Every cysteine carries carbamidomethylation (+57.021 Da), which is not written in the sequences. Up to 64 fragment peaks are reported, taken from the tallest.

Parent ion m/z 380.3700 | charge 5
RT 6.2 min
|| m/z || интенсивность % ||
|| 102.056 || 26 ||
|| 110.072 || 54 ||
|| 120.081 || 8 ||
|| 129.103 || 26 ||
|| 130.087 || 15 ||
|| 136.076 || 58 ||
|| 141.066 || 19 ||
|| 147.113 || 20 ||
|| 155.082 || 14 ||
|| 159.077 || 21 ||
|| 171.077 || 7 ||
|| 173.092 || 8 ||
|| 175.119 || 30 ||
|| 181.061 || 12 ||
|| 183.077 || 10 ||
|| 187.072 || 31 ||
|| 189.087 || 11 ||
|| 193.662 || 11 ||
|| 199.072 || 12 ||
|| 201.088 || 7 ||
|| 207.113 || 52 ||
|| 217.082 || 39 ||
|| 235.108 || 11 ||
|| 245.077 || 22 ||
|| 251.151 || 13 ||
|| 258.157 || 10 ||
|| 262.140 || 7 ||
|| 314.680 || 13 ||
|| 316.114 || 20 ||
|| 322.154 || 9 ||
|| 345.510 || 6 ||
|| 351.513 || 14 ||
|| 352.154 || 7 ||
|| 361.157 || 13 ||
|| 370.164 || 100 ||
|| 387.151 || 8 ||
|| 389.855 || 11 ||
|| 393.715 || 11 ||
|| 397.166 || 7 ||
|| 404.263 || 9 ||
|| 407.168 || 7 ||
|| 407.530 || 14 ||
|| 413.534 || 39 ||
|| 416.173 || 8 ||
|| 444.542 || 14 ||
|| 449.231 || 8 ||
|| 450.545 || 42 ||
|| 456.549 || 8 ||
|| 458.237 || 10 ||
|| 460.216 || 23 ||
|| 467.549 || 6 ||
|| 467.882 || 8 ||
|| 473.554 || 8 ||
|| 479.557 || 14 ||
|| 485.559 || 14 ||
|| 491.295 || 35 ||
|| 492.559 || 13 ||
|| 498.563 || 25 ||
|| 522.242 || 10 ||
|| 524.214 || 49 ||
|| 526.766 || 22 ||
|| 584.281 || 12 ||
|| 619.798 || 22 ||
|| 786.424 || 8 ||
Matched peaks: 175.119 -> y1 +R | 404.263 -> y3 +TK | 491.295 -> y4 +S | 314.680 -> y5++ +H | 786.424 -> y7 +GT | 393.715 -> y7++ | 458.237 -> y8++ +E | 526.766 -> y9++ +H | 351.513 -> y9+++ | 584.281 -> y10++ +D | 389.855 -> y10+++ | 619.798 -> y11++ +A | 413.534 -> y11+++ | 456.549 -> y12+++ +E | 485.559 -> y13+++ +S | 187.072 -> b2 +AD | 316.114 -> b3 +E | 387.151 -> b4 +A | 449.231 -> y8-H2O++ | 159.077 -> a2 | 102.056 -> imm. E | 110.072 -> imm. H
Best match: ADEAGSEADHEGTHSTKR
Match confidence: 99%
Modified residues: none | Calculated mass: 1896.8198 Da | Organism: Homo sapiens | Measured neutral mass: 1896.814 Da | Residues whose order the peaks leave open: A1-D2, G12-T13, T16-K17

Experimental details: Sampled organism(s): Homo sapiens. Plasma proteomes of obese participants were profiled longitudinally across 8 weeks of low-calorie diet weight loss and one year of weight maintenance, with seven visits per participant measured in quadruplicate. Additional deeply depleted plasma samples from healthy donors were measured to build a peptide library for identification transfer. Plasma diluted, SDC reduction/alkylation, trypsin/LysC digestion, StageTip cleanup on automated platform; EASY-nLC 1000, 40 cm C18 column, 45 min gradient, Q Exactive HF, positive mode, top15 DDA. Sample conditions: material: blood plasma; clinical group: obesity; extract: undepleted plasma digest. Fragmentation by HCD.